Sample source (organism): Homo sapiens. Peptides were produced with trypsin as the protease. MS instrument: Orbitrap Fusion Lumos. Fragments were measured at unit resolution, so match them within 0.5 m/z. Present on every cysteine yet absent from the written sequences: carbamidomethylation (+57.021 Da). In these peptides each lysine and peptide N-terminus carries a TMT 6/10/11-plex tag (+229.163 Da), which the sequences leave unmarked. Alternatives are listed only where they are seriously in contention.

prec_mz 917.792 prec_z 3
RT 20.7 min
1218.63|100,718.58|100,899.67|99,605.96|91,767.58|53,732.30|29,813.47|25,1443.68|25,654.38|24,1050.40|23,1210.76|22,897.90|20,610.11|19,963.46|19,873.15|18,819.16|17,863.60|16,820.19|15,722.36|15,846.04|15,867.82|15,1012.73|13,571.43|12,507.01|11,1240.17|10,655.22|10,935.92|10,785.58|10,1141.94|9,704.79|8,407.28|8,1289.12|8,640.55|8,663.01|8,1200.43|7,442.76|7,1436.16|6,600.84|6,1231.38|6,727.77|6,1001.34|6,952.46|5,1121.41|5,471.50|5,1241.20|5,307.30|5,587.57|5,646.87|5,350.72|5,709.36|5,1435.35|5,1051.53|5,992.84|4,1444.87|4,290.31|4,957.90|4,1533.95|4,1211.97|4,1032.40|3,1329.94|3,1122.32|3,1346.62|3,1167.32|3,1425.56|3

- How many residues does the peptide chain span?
  22 residues.

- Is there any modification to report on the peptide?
  Yes, the following: phosphorylation on S8.

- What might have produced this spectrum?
  KLIAGAES(ph)PQPASGSSPSEEDR
Estimated confidence: 99%

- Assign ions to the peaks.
  732.30 y6, 963.46 y9, 1050.40 y10, 1121.41 y11, 1218.63 y12, 610.11 y12^2+, 1346.62 y13, 1443.68 y14, 722.36 y14^2+, 587.57 b1, 350.72 b2^2+, 813.47 b3, 407.28 b3^2+, 442.76 b4^2+, 471.50 b5^2+, 1012.73 b6, 507.01 b6^2+, 571.43 b7^2+, 1533.95 b10, 767.58 b10^2+, 1167.32 b19^2+, 1289.12 b21^2+, 1032.40 y10-18, 600.84 y12-18^2+, 1210.76 b8-98, 605.96 b8-98^2+, 654.38 b9-98^2+, 718.58 b10-98^2+, 846.04 b13-98^2+, 1240.17 b21-98^2+, 785.58 a3, 1051.53 y10 13C, 1122.32 y11 13C, 1444.87 y14 13C

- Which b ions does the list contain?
  b1, b2, b3, b4, b5, b6, b7, b10, b19 and b21.